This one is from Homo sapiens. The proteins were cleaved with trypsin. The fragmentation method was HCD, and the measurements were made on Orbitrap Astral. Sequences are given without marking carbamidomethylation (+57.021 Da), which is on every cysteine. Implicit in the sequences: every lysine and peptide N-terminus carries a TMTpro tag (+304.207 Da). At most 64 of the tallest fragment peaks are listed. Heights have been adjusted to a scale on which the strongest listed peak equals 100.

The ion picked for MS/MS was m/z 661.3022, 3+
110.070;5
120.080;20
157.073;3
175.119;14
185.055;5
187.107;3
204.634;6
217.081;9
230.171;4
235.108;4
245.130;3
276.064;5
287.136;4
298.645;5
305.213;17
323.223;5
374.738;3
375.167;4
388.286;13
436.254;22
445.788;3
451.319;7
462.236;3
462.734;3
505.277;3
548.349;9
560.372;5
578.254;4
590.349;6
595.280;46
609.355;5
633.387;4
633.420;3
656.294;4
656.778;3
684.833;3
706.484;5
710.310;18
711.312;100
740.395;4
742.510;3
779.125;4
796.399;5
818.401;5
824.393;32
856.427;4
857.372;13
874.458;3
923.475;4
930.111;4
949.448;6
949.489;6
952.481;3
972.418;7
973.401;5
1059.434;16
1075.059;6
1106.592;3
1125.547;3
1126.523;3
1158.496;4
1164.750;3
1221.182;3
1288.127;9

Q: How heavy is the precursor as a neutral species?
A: In daltons, 1980.885, from (m/z − 1.00728) × 3.

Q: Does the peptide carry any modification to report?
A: Negative.

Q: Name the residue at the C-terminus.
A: R, that is, arginine.

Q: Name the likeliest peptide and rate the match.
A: {"MCDLVSDFDGFSER": "confident, 99%"}

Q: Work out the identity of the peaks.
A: 175.119: y1, 595.280: y5, 710.310: y6, 857.372: y7, 972.418: y8, 1059.434: y9, 1158.496: y10, 436.254: b1, 711.312: b3, 824.393: b4, 923.475: b5, 287.136: y2-NH3, 578.254: y5-NH3, 796.399: a4, 187.107: VS internal, 217.081: SE internal, 235.108: FS internal, 276.064: CD internal, 120.080: F immonium, 305.213: cleaved tag

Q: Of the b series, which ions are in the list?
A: b1, b3, b4 and b5.

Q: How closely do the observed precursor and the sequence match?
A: Expected m/z 661.3033; deviation -1.7 ppm.